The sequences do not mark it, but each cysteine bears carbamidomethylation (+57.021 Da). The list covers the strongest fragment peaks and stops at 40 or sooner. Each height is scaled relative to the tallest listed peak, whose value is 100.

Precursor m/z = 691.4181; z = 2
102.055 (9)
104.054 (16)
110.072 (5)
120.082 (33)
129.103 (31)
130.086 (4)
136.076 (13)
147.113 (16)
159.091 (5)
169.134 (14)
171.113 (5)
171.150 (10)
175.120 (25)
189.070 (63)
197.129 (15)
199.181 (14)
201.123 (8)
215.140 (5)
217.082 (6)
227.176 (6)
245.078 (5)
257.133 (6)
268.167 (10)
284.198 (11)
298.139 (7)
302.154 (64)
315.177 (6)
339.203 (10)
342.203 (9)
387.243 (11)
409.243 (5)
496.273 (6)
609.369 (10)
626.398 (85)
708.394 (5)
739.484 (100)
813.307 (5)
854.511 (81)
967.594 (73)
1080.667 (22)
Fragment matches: y1 +R (175.12), y6 (626.40), y7 +L (739.48), y8 +D (854.51), y9 +L (967.59), b2 +MG (189.07), b3 +L (302.15), y6-NH3 (609.37), int PV-CO (169.13), int GL (171.11), int PV (197.13), int LL-CO (199.18), int LL (227.18), int PVA (268.17), int GLL (284.20), int PVAA (339.20), int LLD (342.20), imm. M (104.05)
Top candidate: MGLLLDLPVAALR
Confidence: secure
Elemental formula: C63H112N16O16S; Mass error: +3.9 ppm; Matched intensity: 73%; Bond coverage: 7 of 12; Neutral mass: 1380.822 Da; Residues whose order the peaks leave open: M1-G2, P8-L12

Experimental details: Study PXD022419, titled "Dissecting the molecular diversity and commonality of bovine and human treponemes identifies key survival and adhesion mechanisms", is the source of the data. Experimental condition: material: cell pellet. Enzyme: trypsin. The instrument was Q Exactive.